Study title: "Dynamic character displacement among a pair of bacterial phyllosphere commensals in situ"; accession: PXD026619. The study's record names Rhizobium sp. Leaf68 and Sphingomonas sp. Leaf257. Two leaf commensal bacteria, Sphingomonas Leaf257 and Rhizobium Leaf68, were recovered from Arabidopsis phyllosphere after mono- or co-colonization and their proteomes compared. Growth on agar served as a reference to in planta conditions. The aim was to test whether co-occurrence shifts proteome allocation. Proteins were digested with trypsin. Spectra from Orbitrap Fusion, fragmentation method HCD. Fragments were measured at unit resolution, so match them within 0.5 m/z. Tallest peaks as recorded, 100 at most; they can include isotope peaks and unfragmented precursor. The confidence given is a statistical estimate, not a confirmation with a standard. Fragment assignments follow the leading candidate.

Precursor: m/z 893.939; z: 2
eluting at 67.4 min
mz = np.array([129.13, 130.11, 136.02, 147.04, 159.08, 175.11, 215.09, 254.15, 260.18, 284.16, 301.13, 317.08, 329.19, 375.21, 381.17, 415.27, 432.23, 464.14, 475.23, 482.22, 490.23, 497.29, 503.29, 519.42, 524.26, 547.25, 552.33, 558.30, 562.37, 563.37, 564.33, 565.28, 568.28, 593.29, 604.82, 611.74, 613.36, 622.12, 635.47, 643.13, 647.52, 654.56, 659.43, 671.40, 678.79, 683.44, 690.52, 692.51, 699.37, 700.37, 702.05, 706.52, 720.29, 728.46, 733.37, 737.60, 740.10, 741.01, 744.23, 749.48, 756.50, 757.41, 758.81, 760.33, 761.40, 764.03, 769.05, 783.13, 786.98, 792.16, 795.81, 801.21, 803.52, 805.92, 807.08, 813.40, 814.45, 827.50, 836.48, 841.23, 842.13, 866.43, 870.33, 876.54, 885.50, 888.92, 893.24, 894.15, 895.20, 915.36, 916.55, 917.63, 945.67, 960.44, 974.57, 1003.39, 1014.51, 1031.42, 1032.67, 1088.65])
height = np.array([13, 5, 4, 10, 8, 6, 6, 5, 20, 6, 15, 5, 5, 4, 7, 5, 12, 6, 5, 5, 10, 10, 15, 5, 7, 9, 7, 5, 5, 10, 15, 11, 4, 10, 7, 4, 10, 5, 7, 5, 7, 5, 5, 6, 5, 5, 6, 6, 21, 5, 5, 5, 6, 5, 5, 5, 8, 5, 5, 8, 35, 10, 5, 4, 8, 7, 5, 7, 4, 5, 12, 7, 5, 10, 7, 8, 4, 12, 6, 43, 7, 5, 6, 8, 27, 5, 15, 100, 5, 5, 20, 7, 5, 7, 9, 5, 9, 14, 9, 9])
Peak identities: {"756.50": "y8", "699.37": "b5", "260.18": "y2", "301.13": "b2", "503.29": "y5", "1031.42": "b8", "129.13": "y1-18", "432.23": "y4", "827.50": "y9", "613.36": "y12^2+", "757.41": "y8 13C", "147.04": "y1", "974.57": "y10", "1088.65": "y11", "813.40": "b6", "960.44": "b7", "284.16": "b2-17", "659.43": "y7", "415.27": "b3", "700.37": "b5 13C", "562.37": "b4", "375.21": "y3", "814.45": "b6 13C"}
Plausible peptides: {"WNNFHNFAPGVAGDLK": "very strong, 99%"}
Modified residues: none; Molecular formula: C83H115N23O22; Calculated monoisotopic mass: 1785.8587 Da; Backbone bonds with an ion: 13 of 15; Order taken from the database: W1-N2, G10-V11